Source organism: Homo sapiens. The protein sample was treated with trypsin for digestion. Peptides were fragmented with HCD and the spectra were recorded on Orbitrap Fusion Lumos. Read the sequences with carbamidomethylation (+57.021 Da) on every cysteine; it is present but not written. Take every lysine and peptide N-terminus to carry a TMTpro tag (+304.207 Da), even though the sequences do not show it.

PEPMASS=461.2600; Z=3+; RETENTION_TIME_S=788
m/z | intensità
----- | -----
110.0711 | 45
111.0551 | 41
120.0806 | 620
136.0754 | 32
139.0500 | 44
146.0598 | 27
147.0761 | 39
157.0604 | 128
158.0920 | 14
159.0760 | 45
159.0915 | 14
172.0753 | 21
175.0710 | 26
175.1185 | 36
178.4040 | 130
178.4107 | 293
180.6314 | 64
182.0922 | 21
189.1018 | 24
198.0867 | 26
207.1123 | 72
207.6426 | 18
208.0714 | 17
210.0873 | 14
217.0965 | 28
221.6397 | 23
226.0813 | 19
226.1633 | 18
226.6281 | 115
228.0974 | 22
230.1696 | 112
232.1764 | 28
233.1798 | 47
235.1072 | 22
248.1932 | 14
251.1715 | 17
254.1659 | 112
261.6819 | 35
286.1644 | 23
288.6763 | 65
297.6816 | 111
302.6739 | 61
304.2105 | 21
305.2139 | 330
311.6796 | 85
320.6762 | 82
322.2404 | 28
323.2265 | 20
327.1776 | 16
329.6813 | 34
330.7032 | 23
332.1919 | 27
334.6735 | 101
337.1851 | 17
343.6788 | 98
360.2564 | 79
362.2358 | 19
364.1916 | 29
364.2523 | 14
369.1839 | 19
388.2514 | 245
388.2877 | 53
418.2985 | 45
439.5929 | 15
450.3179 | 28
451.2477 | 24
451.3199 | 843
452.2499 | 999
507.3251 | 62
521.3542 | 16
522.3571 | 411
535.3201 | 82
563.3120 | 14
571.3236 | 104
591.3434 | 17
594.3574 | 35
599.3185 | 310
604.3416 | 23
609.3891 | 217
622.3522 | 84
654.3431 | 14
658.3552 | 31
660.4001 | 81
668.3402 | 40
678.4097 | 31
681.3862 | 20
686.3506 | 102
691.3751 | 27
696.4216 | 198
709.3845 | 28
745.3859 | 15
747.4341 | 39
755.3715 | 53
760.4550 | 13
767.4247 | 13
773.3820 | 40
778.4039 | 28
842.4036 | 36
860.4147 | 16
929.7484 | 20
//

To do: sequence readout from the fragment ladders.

The precursor ion (m/z 461.2600, charge 3+) has a neutral mass of 1380.758 Da.

Starting from water plus a proton (19.018), the y series reads from the C-terminus:
y1 451.3199: +432.3021 = K(+304.21)
y2 522.3571: +71.0372 = A
y3 609.3891: +87.0320 = S
y4 696.4216: +87.0325 = S
The last y ion falls 685.34 short of MH+, which corresponds to a stretch of undetermined residues

b-ion series, N-terminus onward, starting at 1.007 (a proton):
b1 452.2499: +451.2426 = M(+15.99) with the terminal +304.21
b2 599.3185: +147.0686 = F
b3 686.3506: +87.0321 = S
b4 773.3820: +87.0314 = S
b5 860.4147: +87.0327 = S
From the final b ion to the whole peptide (MH+ minus water): 503.34 = a gap that may be A + K(+304.21) (this step gives no order)

Peptide match M[+15.9949]FSSSAK; calc. mass 1380.757 Da.

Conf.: near certain, 99%
Peak annotations: Imm-F at 120.08; SS-CO internal at 147.08; SS-H2O internal at 157.06; SA internal at 159.08; SS internal at 175.07; FS-CO internal at 207.11; FS-H2O internal at 217.10; y1²⁺ at 226.16; FS internal at 235.11; y2²⁺ at 261.68; whole tag at 305.21; y1 at 451.32; b1 at 452.25; y2 at 522.36; b2-CH4SO at 535.32; a2 at 571.32; b2 at 599.32; y3 at 609.39; b3-CH4SO at 622.35; a3 at 658.36; b3-H2O at 668.34; y4-H2O at 678.41; b3 at 686.35; y4 at 696.42; b4-CH4SO at 709.38; a4 at 745.39; b4-H2O at 755.37; b4 at 773.38; b5-H2O at 842.40; b5 at 860.41